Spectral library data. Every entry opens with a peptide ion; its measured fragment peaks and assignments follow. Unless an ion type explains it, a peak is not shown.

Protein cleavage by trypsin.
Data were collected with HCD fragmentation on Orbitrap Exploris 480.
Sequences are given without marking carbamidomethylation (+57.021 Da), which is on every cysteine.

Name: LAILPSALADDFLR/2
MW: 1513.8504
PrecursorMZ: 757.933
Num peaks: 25
120.081 3 F immonium
157.133 5 a_2+
175.119 3 y_1+
185.092 2 int(PS)
185.128 22 b_2+
199.180 3 int(IL-CO)
227.175 3 int(IL)
256.128 2 int(PSA)
298.212 46 b_3+
383.301 5 a_4+
411.296 4 b_4+
435.271 3 y_3+
550.300 3 y_4+
552.788 9 y_10++
609.329 2 y_11++
665.327 3 y_5+
736.362 8 y_6+
849.447 6 y_7+
920.485 5 y_8+
1007.516 8 y_9+
1086.551 2 y_10-H2O+
1087.547 2 y_10-NH3+
1104.568 100 y_10+
1217.653 9 y_11+
1330.736 3 y_12+
Estimated probability: 0.99

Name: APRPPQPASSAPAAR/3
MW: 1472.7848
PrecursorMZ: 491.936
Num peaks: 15
101.071 25 Q immonium
141.102 36 a_2+
169.097 38 b_2+
175.118 65 y_1+
246.156 23 y_2+
324.185 27 b_6++
414.247 56 y_4+
485.288 27 y_5+
572.311 46 y_6+
619.365 22 a_6+
644.343 37 y_13-H2O++
647.360 91 b_6+
659.344 100 y_7+
730.393 25 y_8+
827.432 71 y_9+
Estimated probability: 0.99